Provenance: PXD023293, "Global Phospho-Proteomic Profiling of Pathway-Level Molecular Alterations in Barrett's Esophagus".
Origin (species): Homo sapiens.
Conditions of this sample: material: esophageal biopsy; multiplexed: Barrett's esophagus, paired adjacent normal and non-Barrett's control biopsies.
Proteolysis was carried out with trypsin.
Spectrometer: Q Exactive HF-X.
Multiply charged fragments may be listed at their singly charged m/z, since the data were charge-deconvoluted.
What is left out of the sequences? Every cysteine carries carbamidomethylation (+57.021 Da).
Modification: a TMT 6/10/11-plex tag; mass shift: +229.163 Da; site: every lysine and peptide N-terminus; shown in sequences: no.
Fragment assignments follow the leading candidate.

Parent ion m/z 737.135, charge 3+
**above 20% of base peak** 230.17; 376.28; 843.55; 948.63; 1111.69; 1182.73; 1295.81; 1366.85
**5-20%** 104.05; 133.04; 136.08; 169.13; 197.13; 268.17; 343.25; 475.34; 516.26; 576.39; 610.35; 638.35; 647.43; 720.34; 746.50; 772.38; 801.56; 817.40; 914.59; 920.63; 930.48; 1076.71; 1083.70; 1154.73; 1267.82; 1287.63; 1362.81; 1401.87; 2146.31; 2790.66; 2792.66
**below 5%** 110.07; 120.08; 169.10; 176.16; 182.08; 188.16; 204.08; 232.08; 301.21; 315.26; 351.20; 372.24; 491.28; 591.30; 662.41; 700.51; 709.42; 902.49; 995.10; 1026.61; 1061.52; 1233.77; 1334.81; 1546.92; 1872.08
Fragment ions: [(376.28, "y1 +K"), (475.34, "y2 +V"), (576.39, "y3 +T"), (647.43, "y4 +A"), (746.50, "y5 +V"), (843.55, "y6 +P"), (914.59, "y7 +A"), (343.25, "b1 +I"), (700.51, "b2 +K"), (801.56, "b3 +T"), (948.63, "b4 +F"), (1111.69, "b5 +Y"), (1182.73, "b6 +A"), (1295.81, "b7 +L"), (1366.85, "b8 +A"), (315.26, "a1"), (920.63, "a4"), (1083.70, "a5"), (1154.73, "a6"), (1267.82, "a7"), (169.10, "int(AP)"), (169.13, "int(PV-CO)"), (197.13, "int(PV)"), (268.17, "int(APV)"), (120.08, "Imm-F"), (136.08, "Imm-Y"), (230.17, "whole tag")]
Candidate: IKTFYALAPVATVK (prob. 0.99)
Mods: only the fixed ones
Elemental formula: C98[13C]12H180N19[15N]3O24
Calculated monoisotopic mass: 2208.3854 Da
Backbone bonds with an ion: 13 of 13
Protein: Gastric triacylglycerol lipase (LIPF, P07098)
Taxon: Homo sapiens
Neutral mass: 2208.383 Da
Order not shown by the fragments: none